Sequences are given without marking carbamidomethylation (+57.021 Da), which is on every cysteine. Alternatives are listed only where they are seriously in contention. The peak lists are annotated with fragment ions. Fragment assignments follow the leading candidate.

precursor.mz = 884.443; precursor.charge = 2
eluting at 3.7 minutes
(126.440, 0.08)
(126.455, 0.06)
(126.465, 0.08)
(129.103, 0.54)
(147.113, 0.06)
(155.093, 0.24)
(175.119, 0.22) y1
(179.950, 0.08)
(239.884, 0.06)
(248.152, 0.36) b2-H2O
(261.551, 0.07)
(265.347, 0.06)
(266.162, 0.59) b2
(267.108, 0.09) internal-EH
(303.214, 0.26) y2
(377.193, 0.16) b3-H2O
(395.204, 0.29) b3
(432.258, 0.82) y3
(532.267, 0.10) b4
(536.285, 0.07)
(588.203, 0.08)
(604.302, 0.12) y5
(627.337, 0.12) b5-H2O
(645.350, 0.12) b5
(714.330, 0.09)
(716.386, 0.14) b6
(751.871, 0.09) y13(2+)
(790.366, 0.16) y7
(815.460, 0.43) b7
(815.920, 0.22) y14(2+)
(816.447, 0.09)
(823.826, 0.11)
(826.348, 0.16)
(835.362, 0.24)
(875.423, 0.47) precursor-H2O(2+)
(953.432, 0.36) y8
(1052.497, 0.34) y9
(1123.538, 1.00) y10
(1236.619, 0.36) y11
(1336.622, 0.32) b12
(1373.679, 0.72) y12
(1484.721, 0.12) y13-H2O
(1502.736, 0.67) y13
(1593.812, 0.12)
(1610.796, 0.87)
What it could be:
- HKEHIAVYGEGN[+0.9840]EKR	99%
Modifications: deamidation on N12
Molecular formula: C76H118N24O25
Bond coverage: 12 of 14
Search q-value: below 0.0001
Protein match: Glutamine synthetase (SMACR_09041, A0A8S8ZJC2)
Protein positions: 284-298
Measured neutral mass: 1766.871 Da

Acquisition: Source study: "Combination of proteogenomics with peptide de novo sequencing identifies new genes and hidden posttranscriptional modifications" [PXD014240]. Sample origin: Sordaria macrospora. Conditions of this sample: strain: R19027 (wild type); genotype: wild type; genome: PRJNA391581; material: mycelium; time: 7 days; medium: BMM liquid medium; method: trypsin digestion, pH 8. The digesting enzyme was trypsin.